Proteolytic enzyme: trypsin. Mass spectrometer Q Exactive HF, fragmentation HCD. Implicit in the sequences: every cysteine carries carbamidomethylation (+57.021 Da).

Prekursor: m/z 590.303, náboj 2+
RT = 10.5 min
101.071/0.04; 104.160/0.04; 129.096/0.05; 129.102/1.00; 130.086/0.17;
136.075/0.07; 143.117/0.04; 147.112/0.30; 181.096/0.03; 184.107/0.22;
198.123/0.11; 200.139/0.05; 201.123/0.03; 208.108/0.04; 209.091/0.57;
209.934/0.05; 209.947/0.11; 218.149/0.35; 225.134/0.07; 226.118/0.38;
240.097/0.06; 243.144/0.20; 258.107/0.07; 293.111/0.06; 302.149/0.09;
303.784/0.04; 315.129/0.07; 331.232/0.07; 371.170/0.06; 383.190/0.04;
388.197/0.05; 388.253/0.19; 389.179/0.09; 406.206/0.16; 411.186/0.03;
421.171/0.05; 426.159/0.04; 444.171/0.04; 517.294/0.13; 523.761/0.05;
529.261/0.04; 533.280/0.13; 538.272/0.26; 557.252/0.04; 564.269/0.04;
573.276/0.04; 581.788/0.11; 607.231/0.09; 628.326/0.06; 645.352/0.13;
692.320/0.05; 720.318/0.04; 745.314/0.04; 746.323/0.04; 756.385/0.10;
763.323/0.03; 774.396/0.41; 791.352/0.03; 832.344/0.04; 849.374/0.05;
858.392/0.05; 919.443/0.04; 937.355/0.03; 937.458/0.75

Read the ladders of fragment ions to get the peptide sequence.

With m/z 590.303 and charge 2+, the precursor has a neutral mass of 1178.591 Da.

y-ion ladder, read starting at the C-terminus, from H2O plus a proton (19.018):
y1 147.112: +128.094 = K
y2 218.149: +71.037 = A
y3 331.232: +113.083 = L/I
y4 388.253: +57.021 = G
y5 517.294: +129.041 = E
y6 645.352: +128.058 = Q
y7 774.396: +129.044 = E
y8 937.458: +163.062 = Y
Beyond the last y ion, up to the whole peptide (MH+): 242.14 = maybe E + L/I, or K + N; order not shown

Here is the b series, read from the N-terminus and starting from a proton (1.007):
b2 243.144: +242.137 = maybe E + L/I, or K + N; order not shown
b3 406.206: +163.062 = Y
b? 849.374: +443.168 = a gap (residues unknown)
How far from the last b ion to MH+ minus water? 312.21 = a mass that would fit R + R

What the steps support is [242.137 Da]YEQEGLAK; they leave the rest open. L is written for L/I.

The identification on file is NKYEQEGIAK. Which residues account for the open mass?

NK weighs 242.138, for the gap of 242.137.
Calculated mass 1178.593 Da; observed 1178.591 Da.

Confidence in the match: 99%
Fragment annotation:
147.112	y1 +K
218.149	y2 +A
331.232	y3 +I
388.253	y4 +G
517.294	y5 +E
645.352	y6 +Q
774.396	y7 +E
937.458	y8 +Y
533.280	y9²⁺ +K
243.144	b2 +NK
406.206	b3 +Y
849.374	b7
129.102	y1-H2O
130.086	y1-NH3
200.139	y2-H2O
201.123	y2-NH3
628.326	y6-NH3
756.385	y7-H2O
919.443	y8-H2O
225.134	b2-H2O
226.118	b2-NH3
388.197	b3-H2O
389.179	b3-NH3
832.344	b7-NH3
581.788	precursor-NH3²⁺
240.097	internal-EQ-H2O
258.107	internal-EQ
293.111	internal-YE
315.129	internal-QEG
421.171	internal-YEQ
444.171	internal-EQEG
101.071	immonium Q
136.075	immonium Y